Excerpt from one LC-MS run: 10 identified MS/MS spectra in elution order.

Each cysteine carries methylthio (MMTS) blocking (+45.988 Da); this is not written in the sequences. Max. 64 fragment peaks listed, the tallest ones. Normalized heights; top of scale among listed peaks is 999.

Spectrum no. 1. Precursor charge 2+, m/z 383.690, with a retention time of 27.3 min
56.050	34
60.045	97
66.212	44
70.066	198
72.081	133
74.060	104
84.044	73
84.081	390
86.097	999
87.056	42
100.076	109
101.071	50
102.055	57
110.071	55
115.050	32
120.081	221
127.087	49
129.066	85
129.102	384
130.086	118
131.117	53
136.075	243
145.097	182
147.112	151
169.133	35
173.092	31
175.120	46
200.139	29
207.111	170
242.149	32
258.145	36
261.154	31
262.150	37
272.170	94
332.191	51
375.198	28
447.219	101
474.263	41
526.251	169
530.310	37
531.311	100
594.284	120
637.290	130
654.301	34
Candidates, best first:
  ATFDANK	0.99
Explained intensity: 37%
Assigned peaks: 147.112 [y1+], 261.154 [y2+], 332.191 [y3+], 447.219 [y4+], 594.284 [y5+], 173.092 [b2+], 129.102 [y1-H2O+], 130.086 [y1-NH3+], 145.097 [a2+], 74.060 [imm T], 84.081 [imm K-NH3], 87.056 [imm N], 120.081 [imm F]

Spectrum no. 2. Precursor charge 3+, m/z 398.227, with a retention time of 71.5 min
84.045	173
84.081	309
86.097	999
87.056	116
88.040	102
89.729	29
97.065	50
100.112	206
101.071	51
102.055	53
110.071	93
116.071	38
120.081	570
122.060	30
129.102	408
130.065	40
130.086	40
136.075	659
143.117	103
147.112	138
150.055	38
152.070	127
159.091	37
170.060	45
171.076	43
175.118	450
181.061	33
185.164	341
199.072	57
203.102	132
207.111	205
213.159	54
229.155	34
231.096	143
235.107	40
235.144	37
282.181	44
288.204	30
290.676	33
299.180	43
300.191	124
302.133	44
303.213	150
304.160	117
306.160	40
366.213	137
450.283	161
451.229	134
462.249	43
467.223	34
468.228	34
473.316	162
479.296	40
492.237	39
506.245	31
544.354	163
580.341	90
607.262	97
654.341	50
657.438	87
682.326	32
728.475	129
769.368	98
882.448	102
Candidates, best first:
  AYTEALAGLRK	0.99
Explained intensity: 45%
Assigned peaks: 147.112 [y1+], 303.213 [y2+], 473.316 [y4+], 544.354 [y5+], 657.438 [y6+], 728.475 [y7+], 235.107 [b2+], 129.102 [y1-H2O+], 130.086 [y1-NH3+], 207.111 [a2+], 302.133 [internal-TEA], 84.045 [imm E-H2O], 84.081 [imm K-NH3], 86.097 [imm L/I], 102.055 [imm E], 136.075 [imm Y]

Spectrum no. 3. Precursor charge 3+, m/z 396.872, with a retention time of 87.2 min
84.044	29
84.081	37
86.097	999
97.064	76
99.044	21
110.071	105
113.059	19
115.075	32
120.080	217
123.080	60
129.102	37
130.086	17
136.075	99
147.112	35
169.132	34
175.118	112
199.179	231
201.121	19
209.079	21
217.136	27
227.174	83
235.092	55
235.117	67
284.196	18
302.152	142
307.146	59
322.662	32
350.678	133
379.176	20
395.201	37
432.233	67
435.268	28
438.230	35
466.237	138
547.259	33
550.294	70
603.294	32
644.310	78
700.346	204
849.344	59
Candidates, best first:
  IIICPHAGYR	0.99
Explained intensity: 67%
Assigned peaks: 175.118 [y1+], 395.201 [y3+], 466.237 [y4+], 603.294 [y5+], 302.152 [y5++], 700.346 [y6+], 350.678 [y6++], 849.344 [y7+], 227.174 [b2+], 199.179 [a2+], 235.117 [internal-PH], 86.097 [imm L/I], 110.071 [imm H], 136.075 [imm Y]

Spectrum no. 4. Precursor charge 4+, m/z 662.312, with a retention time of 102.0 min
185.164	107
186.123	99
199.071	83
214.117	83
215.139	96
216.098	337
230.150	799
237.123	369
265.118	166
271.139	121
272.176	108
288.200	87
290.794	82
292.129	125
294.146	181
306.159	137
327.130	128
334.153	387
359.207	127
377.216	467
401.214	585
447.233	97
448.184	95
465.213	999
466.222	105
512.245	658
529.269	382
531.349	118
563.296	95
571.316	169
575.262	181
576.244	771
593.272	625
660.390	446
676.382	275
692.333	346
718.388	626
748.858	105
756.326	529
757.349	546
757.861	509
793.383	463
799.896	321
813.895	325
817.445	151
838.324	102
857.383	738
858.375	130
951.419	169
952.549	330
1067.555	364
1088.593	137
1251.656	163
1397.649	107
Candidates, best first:
  TKFWIESEGPHSNLYTYQGNM[Oxidation]K	0.99
Explained intensity: 61%
Assigned peaks: 294.146 [y2+], 465.213 [y4+], 593.272 [y5+], 756.326 [y6+], 857.383 [y7+], 230.150 [b2+], 377.216 [b3+], 563.296 [b4+], 676.382 [b5+], 757.349 [b13++], 813.895 [b14++], 401.214 [y4-CH4SO+], 448.184 [y4-NH3+], 529.269 [y5-CH4SO+], 576.244 [y5-NH3+], 692.333 [y6-CH4SO+], 793.383 [y7-CH4SO+], 359.207 [b3-H2O+], 748.858 [b13-NH3++], 237.123 [internal-YT-CO], 265.118 [internal-YT], 292.129 [internal-YQ], 306.159 [internal-FW-CO], 334.153 [internal-FW]

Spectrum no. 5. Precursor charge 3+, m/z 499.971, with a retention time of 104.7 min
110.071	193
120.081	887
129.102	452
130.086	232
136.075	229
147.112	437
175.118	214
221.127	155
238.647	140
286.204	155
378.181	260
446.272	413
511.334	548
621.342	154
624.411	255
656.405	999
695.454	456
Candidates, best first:
  RLLQLAM[Oxidation]PIAVTR	0.99
Explained intensity: 43%
Assigned peaks: 175.118 [y1+], 446.272 [y4+], 656.405 [y6+], 511.334 [b4+], 695.454 [b6+]

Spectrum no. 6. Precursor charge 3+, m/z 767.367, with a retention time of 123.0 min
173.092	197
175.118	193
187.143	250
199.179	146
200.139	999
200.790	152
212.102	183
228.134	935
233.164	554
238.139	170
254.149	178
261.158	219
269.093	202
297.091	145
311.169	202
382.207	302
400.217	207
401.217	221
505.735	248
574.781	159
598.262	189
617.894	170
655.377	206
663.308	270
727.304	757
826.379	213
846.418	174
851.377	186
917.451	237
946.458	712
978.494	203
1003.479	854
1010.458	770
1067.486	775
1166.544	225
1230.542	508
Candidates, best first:
  NLTAVGVDASAAYGPSVEEM[Oxidation]FR	0.90
Explained intensity: 71%
Assigned peaks: 175.118 [y1+], 598.262 [y4+], 727.304 [y5+], 826.379 [y6+], 1010.458 [y8+], 505.735 [y8++], 1067.486 [y9+], 1230.542 [y10+], 228.134 [b2+], 400.217 [b4+], 655.377 [b7+], 663.308 [y5-CH4SO+], 946.458 [y8-CH4SO+], 1003.479 [y9-CH4SO+], 1166.544 [y10-CH4SO+], 311.169 [b3-H2O+], 382.207 [b4-H2O+], 200.139 [a2+], 173.092 [internal-TA]

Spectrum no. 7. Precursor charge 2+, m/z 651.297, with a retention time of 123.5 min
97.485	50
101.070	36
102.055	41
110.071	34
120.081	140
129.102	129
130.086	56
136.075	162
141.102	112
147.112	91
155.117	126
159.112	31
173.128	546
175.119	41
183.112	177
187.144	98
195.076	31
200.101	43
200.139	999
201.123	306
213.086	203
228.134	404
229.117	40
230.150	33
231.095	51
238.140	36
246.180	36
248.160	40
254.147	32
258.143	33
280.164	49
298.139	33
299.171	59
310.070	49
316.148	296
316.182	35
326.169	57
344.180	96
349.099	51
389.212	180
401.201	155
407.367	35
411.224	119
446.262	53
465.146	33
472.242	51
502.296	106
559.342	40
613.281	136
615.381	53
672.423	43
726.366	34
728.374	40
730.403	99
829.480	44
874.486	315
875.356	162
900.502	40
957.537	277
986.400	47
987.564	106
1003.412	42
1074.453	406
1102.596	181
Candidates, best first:
  NIAQCLSDYTK	0.99
Explained intensity: 40%
Assigned peaks: 147.112 [y1+], 248.160 [y2+], 411.224 [y3+], 613.281 [y5+], 726.366 [y6+], 875.356 [y7+], 1003.412 [y8+], 1074.453 [y9+], 228.134 [b2+], 299.171 [b3+], 129.102 [y1-H2O+], 130.086 [y1-NH3+], 230.150 [y2-H2O+], 298.139 [y5-H2O++], 986.400 [y8-NH3+], 200.139 [a2+], 349.099 [internal-AQC], 465.146 [internal-CLSD], 101.070 [imm Q], 136.075 [imm Y]
Further peaks fit a co-eluting peptide: SLDLDSIIAEVK (2+, m/z 651.86): 201.123 [b2+], 246.180 [y2+], 316.148 [b3+], 446.262 [y4+], 559.342 [y5+], 672.423 [y6+], 874.486 [y8+], 987.564 [y9+], 1102.596 [y10+]

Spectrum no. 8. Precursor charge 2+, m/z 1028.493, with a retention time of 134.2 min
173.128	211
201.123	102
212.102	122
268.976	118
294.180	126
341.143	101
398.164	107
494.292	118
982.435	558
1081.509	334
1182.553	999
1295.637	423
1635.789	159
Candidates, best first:
  SLYGPNEITVEDDESLFK	0.90
Explained intensity: 92%
Assigned peaks: 294.180 [y2+], 494.292 [y4+], 982.435 [y8+], 1081.509 [y9+], 1182.553 [y10+], 1295.637 [y11+], 201.123 [b2+], 173.128 [a2+], 212.102 [internal-PN], 341.143 [internal-PNE], 398.164 [internal-GPNE]

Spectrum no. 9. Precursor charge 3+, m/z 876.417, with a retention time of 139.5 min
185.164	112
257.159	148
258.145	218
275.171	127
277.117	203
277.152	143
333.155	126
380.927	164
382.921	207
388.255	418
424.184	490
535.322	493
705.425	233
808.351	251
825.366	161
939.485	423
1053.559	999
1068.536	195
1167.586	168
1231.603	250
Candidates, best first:
  FANESLYSNEQLYESM[Oxidation]GLFLQK	0.90
Explained intensity: 55%
Assigned peaks: 275.171 [y2+], 388.255 [y3+], 535.322 [y4+], 705.425 [y6+], 939.485 [y8+], 1068.536 [y9+], 1231.603 [y10+], 333.155 [b3+], 257.159 [y2-H2O+], 258.145 [y2-NH3+], 808.351 [b7-NH3+], 277.152 [internal-LY]

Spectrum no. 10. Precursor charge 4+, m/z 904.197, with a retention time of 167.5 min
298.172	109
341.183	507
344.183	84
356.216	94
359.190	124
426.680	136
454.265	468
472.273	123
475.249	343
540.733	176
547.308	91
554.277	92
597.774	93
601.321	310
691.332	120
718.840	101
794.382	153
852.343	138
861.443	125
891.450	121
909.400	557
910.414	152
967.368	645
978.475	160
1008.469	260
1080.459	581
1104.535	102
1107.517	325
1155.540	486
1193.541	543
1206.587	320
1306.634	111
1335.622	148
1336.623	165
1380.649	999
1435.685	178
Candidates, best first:
  HNGEEDAVDLLLEIESIDKLPQFVDENTFQR	0.90
Explained intensity: 61%
Assigned peaks: 794.382 [y6+], 909.400 [y7+], 1008.469 [y8+], 1155.540 [y9+], 1380.649 [y11+], 852.343 [b8+], 426.680 [b8++], 967.368 [b9+], 1080.459 [b10+], 540.733 [b10++], 1193.541 [b11+], 1306.634 [b12+], 1435.685 [b13+], 1104.535 [b29+++], 356.216 [internal-LLE], 454.265 [internal-DKLP]

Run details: Organism of origin: Saccharomyces cerevisiae. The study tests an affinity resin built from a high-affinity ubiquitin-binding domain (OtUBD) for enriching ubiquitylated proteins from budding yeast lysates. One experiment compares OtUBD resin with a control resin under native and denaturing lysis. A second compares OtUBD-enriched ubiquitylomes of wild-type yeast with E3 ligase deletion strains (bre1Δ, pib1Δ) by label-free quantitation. Enzyme: trypsin. The peptides were measured on Q Exactive.